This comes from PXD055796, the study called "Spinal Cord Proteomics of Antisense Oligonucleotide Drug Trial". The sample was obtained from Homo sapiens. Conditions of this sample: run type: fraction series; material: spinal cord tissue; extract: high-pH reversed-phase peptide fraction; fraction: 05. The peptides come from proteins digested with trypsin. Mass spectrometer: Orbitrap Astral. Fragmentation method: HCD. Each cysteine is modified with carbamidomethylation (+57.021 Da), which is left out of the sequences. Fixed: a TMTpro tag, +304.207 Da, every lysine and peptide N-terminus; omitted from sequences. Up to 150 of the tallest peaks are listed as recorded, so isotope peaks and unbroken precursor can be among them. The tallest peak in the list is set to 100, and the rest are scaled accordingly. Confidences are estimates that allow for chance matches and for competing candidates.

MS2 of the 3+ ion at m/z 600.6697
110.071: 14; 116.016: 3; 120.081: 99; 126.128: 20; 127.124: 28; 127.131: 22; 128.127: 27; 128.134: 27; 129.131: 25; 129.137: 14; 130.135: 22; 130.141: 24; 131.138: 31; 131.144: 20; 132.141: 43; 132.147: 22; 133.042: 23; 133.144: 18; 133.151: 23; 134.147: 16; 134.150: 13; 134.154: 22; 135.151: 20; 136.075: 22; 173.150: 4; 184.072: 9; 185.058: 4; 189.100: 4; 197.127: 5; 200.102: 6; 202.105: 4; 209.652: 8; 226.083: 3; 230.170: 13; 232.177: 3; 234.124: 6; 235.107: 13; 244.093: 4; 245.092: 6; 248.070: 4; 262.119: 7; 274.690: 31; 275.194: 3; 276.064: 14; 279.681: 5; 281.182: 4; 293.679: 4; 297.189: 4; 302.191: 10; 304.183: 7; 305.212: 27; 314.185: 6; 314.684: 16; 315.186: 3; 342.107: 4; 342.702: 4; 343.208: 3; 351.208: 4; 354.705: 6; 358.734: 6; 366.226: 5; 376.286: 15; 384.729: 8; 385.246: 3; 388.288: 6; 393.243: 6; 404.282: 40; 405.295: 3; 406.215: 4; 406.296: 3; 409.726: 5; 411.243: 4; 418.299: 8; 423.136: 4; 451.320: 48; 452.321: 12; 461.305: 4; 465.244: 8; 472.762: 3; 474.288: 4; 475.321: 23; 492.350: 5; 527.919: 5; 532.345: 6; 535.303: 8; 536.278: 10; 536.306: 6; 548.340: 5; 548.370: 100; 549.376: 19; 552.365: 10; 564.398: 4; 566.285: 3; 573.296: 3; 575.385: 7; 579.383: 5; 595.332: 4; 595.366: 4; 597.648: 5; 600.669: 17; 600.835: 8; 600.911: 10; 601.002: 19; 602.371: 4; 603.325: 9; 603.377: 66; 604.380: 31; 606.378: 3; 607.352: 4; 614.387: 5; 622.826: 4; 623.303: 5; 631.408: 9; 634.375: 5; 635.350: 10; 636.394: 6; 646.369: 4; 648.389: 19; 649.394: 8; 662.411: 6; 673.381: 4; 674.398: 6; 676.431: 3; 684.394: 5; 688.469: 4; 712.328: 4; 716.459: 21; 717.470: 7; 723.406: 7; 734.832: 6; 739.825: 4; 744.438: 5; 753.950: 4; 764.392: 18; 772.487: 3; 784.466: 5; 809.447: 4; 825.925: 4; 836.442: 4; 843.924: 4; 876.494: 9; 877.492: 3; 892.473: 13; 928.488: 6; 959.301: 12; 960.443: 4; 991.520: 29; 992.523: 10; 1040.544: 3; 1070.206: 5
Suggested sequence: VAQLCDFNPK
Match confidence: secure, 99%
Lower-ranked matches: -
Monoisotopic mass: 1798.9897 Da
Bond coverage: 9 of 9
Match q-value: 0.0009
Taxon: Homo sapiens
Neutral mass: 1798.987 Da
Order not shown by the fragments: none
Assigned peaks:
120.08 imm F
126.13 reporter ion
127.12 reporter ion
127.13 reporter ion
128.13 reporter ion
128.13 reporter ion
129.13 reporter ion
129.14 reporter ion
130.14 reporter ion
130.14 reporter ion
131.14 reporter ion
131.14 reporter ion
132.14 reporter ion
132.15 reporter ion
133.04 imm C(cam)
133.14 reporter ion
133.15 reporter ion
134.15 reporter ion
134.15 reporter ion
134.15 reporter ion
135.15 reporter ion
200.10 int AQ
234.12 int FN-CO
248.07 int CD-CO
262.12 int FN
274.69 y2++
275.19 y2++ iso1
276.06 int CD
305.21 whole tag
376.29 a1+
404.28 b1+
451.32 y1+
452.32 y1+ iso1
475.32 b2+
548.37 y2+
549.38 y2+ iso1
575.39 a3+
600.67 prec+++
601.00 prec+++ iso1
603.38 b3+
604.38 b3+ iso1
662.41 y3+
688.47 a4+
716.46 b4+
876.49 b5+
877.49 b5+ iso1
991.52 b6+
992.52 b6+ iso1